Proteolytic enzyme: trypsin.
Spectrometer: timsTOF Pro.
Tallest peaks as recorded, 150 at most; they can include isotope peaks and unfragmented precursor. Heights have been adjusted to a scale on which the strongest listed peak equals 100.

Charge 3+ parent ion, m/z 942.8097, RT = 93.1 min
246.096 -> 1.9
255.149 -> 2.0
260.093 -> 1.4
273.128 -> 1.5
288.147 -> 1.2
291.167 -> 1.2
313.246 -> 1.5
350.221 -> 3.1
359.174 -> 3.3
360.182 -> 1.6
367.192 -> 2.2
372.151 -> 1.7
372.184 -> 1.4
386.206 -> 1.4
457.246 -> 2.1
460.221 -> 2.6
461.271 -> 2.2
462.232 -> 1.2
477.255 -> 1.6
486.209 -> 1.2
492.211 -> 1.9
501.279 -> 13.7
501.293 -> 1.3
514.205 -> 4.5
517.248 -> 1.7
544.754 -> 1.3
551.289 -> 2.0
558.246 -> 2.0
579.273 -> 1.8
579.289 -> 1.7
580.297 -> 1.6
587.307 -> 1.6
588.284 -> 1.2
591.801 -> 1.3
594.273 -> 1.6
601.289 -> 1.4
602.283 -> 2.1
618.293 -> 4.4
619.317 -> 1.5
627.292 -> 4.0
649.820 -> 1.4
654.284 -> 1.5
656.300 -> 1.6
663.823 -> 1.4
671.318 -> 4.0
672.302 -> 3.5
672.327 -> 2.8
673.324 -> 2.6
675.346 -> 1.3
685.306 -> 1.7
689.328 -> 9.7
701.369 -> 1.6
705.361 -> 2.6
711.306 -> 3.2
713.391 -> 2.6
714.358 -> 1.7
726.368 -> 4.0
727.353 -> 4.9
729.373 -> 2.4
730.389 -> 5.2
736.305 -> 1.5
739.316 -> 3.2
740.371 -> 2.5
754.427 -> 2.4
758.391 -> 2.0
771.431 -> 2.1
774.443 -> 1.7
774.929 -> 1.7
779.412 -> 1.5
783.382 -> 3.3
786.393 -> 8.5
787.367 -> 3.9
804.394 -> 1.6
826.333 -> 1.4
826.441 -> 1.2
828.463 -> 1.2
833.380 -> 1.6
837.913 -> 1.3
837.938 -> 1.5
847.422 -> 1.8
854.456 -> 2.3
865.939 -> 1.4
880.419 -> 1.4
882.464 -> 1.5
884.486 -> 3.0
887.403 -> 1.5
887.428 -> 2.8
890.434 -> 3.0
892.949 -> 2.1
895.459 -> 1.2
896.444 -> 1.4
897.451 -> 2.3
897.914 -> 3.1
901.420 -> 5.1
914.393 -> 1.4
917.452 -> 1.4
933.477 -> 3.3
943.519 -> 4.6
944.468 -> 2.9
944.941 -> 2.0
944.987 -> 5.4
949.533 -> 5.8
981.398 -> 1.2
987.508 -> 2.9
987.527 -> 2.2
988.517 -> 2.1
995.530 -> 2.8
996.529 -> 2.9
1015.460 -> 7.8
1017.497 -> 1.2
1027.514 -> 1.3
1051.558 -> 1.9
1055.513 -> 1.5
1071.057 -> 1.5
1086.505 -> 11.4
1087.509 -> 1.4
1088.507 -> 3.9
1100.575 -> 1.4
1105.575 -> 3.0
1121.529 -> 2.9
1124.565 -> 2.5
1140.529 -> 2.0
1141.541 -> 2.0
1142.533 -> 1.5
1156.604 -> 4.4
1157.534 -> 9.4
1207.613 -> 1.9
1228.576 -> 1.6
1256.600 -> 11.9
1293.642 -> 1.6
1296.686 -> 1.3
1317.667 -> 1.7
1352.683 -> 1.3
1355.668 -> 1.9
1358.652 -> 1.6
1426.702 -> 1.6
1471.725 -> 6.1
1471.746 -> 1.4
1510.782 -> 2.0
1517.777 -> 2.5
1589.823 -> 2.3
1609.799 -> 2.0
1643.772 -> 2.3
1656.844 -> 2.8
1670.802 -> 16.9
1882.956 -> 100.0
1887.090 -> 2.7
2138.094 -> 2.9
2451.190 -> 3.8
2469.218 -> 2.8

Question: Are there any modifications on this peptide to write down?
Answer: Yes. Present: propionamide on C12.

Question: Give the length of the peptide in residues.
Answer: Peptide length = 27 residues.

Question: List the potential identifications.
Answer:
- NMITGTAPLDGC(+71.04)ILVVAANDGPMPQTR, 0.99

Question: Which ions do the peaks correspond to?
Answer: b3+ 359.174 | internal AAND 372.151 | b4+ 460.221 | y4+ 501.279 | b5+ 517.248 | y11++ 579.273 | b6+ 618.293 | b7-H2O+ 671.318 | b7-NH3+ 672.302 | b7-H2O+ 13C 672.327 | b7+ 689.328 | y14-NH3++ 726.368 | y6+ 729.373 | a8+ 758.391 | b8+ 786.393 | y8+ 901.420 | y9+ 1015.460 | y10+ 1086.505 | y10+ 13C 1087.509 | y11-NH3+ 1140.529 | y11-NH3+ 13C 1141.541 | y11+ 1157.534 | y12+ 1256.600 | y13+ 1355.668 | b13+ 1358.652 | b14+ 1471.725 | y20+ 2138.094 | y24-NH3+ 2451.190

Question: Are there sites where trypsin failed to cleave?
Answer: No, none.